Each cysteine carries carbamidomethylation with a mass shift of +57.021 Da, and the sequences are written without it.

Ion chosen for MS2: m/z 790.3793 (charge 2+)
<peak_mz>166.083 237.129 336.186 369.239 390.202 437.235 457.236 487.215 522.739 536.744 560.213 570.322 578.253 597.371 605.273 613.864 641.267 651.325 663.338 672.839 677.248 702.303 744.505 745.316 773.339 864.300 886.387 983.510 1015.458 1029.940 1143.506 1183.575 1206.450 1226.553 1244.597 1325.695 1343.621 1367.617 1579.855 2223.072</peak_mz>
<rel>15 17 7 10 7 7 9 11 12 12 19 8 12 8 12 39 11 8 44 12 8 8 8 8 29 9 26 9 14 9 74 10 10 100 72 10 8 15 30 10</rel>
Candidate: AVCHSFALEGATVAF (almost certain, 99%)
Modifications: only the fixed ones
Theoretical neutral mass: 1578.7501 Da
Precursor mass error: -3.8 ppm
Cleavages seen: 8 of 14
Precursor neutral mass: 1578.744 Da
Termini: one end was not made by the enzyme
Residues whose order the peaks leave open: A1-F6, L8-E9
Ion assignments: 1226.553: b12-H2O, 1143.506: b11, 1244.597: b12, 773.339: b7, 166.083: y1, 1015.458: b9, 536.744: b10(2+), 702.303: b6, 1343.621: b13, 437.235: y4, 336.186: y3

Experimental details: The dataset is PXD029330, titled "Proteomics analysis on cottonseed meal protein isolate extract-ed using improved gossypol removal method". The origin of the sample is Gossypium hirsutum. Experimental condition: material: cottonseed meal protein isolate; treatment: gossypol removal (phosphoric acid in ethanol). For digestion, trypsin was used. MS instrument: TripleTOF 6600.